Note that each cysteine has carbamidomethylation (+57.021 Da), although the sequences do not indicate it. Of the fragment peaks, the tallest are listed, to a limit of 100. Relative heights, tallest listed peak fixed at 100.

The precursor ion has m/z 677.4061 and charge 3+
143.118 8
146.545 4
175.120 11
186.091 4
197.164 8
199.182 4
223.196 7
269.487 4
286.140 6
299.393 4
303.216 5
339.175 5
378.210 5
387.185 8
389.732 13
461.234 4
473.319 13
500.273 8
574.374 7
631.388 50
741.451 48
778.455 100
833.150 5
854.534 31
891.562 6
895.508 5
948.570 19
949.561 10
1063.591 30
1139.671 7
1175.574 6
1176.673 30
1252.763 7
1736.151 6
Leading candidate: KILSADIILDGIFGTGIKR
Reliability: 0.99
Other contenders: none close
Modifications: none
Theoretical neutral mass: 2029.1936 Da
Precursor mass error: +1.4 ppm
Share of listed intensity explained: 79%
Backbone bonds with an ion: 11 of 18
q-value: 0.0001
Protein: NAD(P)H-hydrate epimerase (nnrE, A0A060HGH1)
Protein positions: 130-148
Organism: Nitrososphaera viennensis
Order not shown by the fragments: K1-I7, G16-I17
Peak labels: y1 +R (175.12) | y2 +K (303.22) | y4 +GI (473.32) | y5 +T (574.37) | y6 +G (631.39) | y7 +F (778.46) | y7^2 (389.73) | y9 +GI (948.57) | y10 +D (1063.59) | y11 +L (1176.67) | b7 (741.45) | b8 +I (854.53) | b11 +LDG (1139.67) | b12 +I (1252.76) | internal-LDG (286.14) | internal-LSAD (387.19)

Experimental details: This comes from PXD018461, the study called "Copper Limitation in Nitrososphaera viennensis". The biological material was derived from Nitrososphaera viennensis EN76. Conditions of this sample: strain: EN76; material: cells; treatment: copper limitation (TETA chelator); time: 13 days; extract: TRIzol protein extract. Peptides were produced with trypsin as the protease. The mass spectrometer was Q Exactive Plus. Processing: isotope clusters collapsed and converted to charge 1; other peaks left as measured.